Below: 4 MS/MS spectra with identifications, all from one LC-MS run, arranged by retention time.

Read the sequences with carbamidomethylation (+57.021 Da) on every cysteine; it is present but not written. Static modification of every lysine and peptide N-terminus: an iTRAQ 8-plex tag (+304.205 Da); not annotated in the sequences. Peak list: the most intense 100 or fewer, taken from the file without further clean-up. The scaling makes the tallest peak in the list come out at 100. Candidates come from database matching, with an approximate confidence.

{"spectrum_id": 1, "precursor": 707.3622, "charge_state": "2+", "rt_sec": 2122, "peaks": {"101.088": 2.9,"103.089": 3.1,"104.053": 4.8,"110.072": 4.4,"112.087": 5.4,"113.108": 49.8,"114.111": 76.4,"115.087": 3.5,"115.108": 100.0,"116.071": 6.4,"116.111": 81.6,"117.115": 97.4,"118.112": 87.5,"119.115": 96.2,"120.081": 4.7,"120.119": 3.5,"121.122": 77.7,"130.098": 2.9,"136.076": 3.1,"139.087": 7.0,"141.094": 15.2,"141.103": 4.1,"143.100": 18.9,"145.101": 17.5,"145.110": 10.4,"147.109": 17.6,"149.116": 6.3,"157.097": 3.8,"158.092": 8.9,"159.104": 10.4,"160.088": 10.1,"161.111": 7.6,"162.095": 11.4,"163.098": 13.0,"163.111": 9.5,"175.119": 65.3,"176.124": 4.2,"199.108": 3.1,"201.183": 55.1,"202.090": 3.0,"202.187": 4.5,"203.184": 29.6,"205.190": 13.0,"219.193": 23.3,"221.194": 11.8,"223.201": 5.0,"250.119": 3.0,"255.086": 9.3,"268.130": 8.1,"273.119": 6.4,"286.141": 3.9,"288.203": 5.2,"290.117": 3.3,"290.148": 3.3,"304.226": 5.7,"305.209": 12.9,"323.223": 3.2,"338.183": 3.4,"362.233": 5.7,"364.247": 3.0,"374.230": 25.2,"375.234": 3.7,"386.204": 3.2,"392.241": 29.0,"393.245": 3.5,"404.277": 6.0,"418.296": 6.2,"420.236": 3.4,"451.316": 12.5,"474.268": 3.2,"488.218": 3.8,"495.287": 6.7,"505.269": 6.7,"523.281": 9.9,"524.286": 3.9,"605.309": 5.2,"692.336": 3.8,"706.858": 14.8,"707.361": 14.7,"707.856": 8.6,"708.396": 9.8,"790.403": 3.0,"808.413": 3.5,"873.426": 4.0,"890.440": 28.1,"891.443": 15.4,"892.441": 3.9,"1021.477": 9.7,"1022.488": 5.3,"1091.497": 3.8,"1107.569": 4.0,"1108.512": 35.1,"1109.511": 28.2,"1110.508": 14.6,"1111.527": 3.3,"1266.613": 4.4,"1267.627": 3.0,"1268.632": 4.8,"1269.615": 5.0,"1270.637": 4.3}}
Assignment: SMPTSMALDR with an M+1 precursor [near certain, 99%]
Formula: C51[13C]7H101N16[15N]O19S2
Calculated mass: 1411.7106 Da
Source protein: Phosphoglucomutase-like protein 5 (PGM5, Q15124)
Protein positions: 339-348
Peak annotations:
* 115.11 = tag reporter
* 117.12 = tag reporter
* 119.12 = tag reporter
* 118.11 = tag reporter
* 116.11 = tag reporter
* 121.12 = tag reporter
* 114.11 = tag reporter
* 175.12 = y1
* 113.11 = tag reporter
* 392.24 = b1
* 890.44 = y8
* 891.44 = y8+i
* 706.86 = parent^2
* 707.36 = parent^2+i
* 523.28 = b2
* 1021.48 = y9
* 158.09 = y1-NH3
* 268.13 = PTS-H2O internal
* 495.29 = a2
* 505.27 = b2-H2O
* 273.12 = y2-NH3
* 112.09 = imm(R-NH3)
* 1022.49 = y9+i
* 605.31 = y5
* 104.05 = imm(M)
* 176.12 = y1+i
* 873.43 = y8-NH3
* 286.14 = PTS internal
* 892.44 = y8+2i
* 524.29 = b2+i
* 488.22 = PTSMA internal
* 692.34 = y6
* 393.25 = b1+i
* 120.12 = tag reporter
* 808.41 = b5
* 290.12 = SMA internal
* 290.15 = y2
* 386.20 = y3-NH3
* 474.27 = y4
* 790.40 = b5-H2O
* 364.25 = a1

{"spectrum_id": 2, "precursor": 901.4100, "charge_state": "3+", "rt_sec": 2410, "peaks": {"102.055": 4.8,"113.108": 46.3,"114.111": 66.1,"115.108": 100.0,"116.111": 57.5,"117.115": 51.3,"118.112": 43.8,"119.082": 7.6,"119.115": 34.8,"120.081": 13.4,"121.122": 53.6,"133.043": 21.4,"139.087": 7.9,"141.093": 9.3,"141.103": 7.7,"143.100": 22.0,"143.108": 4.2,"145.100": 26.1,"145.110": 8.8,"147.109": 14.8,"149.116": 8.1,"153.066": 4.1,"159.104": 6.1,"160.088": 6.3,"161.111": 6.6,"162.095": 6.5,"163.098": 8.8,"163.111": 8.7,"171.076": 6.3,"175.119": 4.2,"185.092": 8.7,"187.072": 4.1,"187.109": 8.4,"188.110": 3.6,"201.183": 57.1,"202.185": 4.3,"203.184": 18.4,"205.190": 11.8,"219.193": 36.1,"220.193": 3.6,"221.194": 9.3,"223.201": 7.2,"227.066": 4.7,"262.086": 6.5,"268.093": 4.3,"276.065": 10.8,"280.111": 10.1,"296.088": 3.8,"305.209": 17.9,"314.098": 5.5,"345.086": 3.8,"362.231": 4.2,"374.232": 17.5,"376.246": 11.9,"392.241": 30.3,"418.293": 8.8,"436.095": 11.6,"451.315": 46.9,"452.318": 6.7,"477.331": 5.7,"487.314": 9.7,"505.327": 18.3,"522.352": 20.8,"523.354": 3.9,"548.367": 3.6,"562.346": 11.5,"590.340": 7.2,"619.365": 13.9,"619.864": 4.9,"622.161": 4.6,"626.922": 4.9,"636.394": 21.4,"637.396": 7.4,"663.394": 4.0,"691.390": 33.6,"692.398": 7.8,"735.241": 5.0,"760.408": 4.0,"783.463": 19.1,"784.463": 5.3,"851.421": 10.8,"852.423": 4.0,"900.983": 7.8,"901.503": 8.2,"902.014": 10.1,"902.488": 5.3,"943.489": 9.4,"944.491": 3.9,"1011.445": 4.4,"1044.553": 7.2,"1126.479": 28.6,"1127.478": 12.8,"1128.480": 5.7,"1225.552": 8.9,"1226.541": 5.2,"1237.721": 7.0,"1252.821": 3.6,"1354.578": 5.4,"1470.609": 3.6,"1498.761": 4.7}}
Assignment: SLGECCDVEDSTTCFNAK with an M+1 precursor [near certain, 99%]
Formula: C96[13C]14H177N29[15N]2O41S3
Calculated mass: 2700.2291 Da
Source protein: Vitamin D-binding protein (GC, P02774)
Protein positions: 371-388
Peak annotations:
* 115.11 = tag reporter
* 114.11 = tag reporter
* 116.11 = tag reporter
* 121.12 = tag reporter
* 117.12 = tag reporter
* 451.32 = y1
* 113.11 = tag reporter
* 118.11 = tag reporter
* 119.12 = tag reporter
* 691.39 = b4
* 392.24 = b1
* 1126.48 = b7
* 133.04 = imm(C(cam))
* 636.39 = y3
* 522.35 = y2
* 783.46 = y4
* 505.33 = b2
* 305.21 = cleaved tag
* 619.37 = y3-NH3
* 1127.48 = b7+i
* 436.10 = CCD internal
* 562.35 = b3
* 851.42 = b5
* 487.31 = b2-H2O
* 943.49 = y5
* 1225.55 = b8
* 692.40 = b4+i
* 637.40 = y3+i
* 1044.55 = y6
* 452.32 = y1+i
* 1128.48 = b7+2i
* 477.33 = a2
* 1354.58 = b9
* 784.46 = y4+i
* 102.06 = imm(E)
* 1011.45 = b6
* 663.39 = a4
* 852.42 = b5+i
* 944.49 = y5+i
* 523.35 = y2+i

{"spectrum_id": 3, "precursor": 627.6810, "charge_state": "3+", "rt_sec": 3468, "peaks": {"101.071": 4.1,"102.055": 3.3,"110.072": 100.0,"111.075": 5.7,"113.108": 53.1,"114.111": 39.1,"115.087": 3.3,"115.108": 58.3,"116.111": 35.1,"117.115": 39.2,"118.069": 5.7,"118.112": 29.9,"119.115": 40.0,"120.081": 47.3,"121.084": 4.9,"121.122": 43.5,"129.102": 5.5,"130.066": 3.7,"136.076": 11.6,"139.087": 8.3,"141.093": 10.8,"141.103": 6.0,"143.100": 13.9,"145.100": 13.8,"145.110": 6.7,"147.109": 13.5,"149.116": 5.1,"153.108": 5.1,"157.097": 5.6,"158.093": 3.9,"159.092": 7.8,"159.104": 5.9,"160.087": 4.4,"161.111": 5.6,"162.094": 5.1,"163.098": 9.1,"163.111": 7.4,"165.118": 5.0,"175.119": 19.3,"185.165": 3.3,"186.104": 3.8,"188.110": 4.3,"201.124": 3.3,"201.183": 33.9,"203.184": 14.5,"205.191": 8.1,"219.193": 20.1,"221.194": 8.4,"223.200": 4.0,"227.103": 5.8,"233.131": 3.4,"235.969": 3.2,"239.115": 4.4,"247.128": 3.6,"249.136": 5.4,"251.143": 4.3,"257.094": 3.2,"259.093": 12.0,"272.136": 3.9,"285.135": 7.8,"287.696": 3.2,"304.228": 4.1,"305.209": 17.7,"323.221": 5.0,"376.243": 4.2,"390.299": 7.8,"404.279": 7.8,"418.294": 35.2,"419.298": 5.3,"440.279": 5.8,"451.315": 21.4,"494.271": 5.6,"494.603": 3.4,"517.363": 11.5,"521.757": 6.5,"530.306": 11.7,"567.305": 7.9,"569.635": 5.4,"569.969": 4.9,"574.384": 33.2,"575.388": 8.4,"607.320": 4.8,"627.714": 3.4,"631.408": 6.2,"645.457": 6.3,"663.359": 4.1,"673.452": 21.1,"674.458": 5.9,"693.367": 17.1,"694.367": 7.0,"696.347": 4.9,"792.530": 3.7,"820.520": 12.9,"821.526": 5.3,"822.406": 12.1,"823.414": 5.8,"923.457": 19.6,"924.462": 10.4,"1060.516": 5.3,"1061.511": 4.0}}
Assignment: LVGVFHTEYGALNR with an M+1 precursor [near certain, 99%]
Formula: C79[13C]7H134N23[15N]O23
Calculated mass: 1879.0259 Da
Source protein: Protein NipSnap homolog 3A (NIPSNAP3A, Q9UFN0)
Protein positions: 180-193
Peak annotations:
* 110.07 = imm(H)
* 115.11 = tag reporter
* 113.11 = tag reporter
* 121.12 = tag reporter
* 119.12 = tag reporter
* 117.12 = tag reporter
* 114.11 = tag reporter
* 418.29 = b1
* 116.11 = tag reporter
* 574.38 = b3
* 118.11 = tag reporter
* 673.45 = b4
* 923.46 = y8
* 175.12 = y1
* 693.37 = y6
* 820.52 = b5
* 822.41 = y7
* 530.31 = y5
* 136.08 = imm(Y)
* 517.36 = b2
* 924.46 = y8+i
* 575.39 = b3+i
* 390.30 = a1
* 285.14 = FH internal
* 694.37 = y6+i
* 521.76 = y9-H2O^2
* 645.46 = a4
* 674.46 = b4+i
* 823.41 = y7+i
* 111.08 = imm(H)+i
* 157.10 = VG internal
* 129.10 = VG-CO internal
* 821.53 = b5+i
* 419.30 = b1+i
* 1060.52 = y9
* 239.12 = HT internal
* 1061.51 = y9+i
* 272.14 = y2-NH3
* 158.09 = y1-NH3
* 792.53 = a5
* 102.06 = imm(E)

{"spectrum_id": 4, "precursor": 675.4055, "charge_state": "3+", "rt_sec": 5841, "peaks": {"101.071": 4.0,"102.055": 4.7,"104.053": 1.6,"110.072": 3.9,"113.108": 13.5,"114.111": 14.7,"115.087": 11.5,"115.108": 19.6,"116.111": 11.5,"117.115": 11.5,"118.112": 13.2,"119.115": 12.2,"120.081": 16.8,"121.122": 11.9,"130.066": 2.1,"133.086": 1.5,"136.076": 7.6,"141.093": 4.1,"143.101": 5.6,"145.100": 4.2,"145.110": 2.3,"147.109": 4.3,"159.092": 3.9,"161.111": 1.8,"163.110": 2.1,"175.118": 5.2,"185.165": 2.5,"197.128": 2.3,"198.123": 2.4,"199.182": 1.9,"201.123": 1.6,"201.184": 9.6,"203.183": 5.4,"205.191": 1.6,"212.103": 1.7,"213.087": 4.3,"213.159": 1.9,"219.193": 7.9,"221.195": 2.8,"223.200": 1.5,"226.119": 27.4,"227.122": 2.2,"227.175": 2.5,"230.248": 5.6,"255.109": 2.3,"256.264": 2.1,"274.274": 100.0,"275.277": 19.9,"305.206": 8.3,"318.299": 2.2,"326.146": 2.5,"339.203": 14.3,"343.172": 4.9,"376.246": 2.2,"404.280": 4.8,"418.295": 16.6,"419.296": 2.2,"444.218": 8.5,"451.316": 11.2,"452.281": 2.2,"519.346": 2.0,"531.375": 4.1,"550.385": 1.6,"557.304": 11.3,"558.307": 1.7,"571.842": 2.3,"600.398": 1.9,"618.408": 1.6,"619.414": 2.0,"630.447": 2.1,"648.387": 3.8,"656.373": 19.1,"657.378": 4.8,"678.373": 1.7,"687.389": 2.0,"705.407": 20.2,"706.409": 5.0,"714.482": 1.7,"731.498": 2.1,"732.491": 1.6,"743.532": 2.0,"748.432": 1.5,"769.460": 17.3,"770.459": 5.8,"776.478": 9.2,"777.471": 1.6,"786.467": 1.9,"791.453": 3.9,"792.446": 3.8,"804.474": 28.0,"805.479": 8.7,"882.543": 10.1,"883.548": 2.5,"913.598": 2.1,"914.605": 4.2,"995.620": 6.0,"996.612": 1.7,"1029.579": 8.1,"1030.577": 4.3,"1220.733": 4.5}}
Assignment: ITEGVPQLLIVLTAD(-18.01)R [very likely, 90%]
Formula: C85[13C]7H158N23[15N]O26
Calculated mass: 2023.1984 Da
Source protein: Collagen alpha-3(VI) chain (COL6A3, P12111)
Protein positions: 1128-1143
Peak annotations:
* 804.47 = b5
* 705.41 = b4
* 115.11 = tag reporter
* 656.37 = y6
* 769.46 = y7
* 418.30 = b1
* 114.11 = tag reporter
* 339.20 = PQL internal
* 113.11 = tag reporter
* 118.11 = tag reporter
* 119.12 = tag reporter
* 121.12 = tag reporter
* 116.11 = tag reporter
* 117.12 = tag reporter
* 557.30 = y5
* 882.54 = y8
* 776.48 = a5
* 805.48 = b5+i
* 444.22 = y4
* 1029.58 = b7
* 995.62 = y9
* 770.46 = y7+i
* 175.12 = y1
* 706.41 = b4+i
* 343.17 = y3
* 657.38 = y6+i
* 102.06 = imm(E)
* 1220.73 = y11
* 1030.58 = b7+i
* 101.07 = imm(Q)
* 648.39 = b3
* 883.55 = y8+i
* 326.15 = y3-NH3
* 255.11 = y2-NH3
* 419.30 = b1+i
* 519.35 = b2
* 687.39 = b4-H2O
* 786.47 = b5-H2O
* 558.31 = y5+i

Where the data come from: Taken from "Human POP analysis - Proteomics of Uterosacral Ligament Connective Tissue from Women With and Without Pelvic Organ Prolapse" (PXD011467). Organism(s): Homo sapiens. The sample: material: uterosacral ligament connective tissue. The digest was prepared with trypsin. MS used: Q Exactive.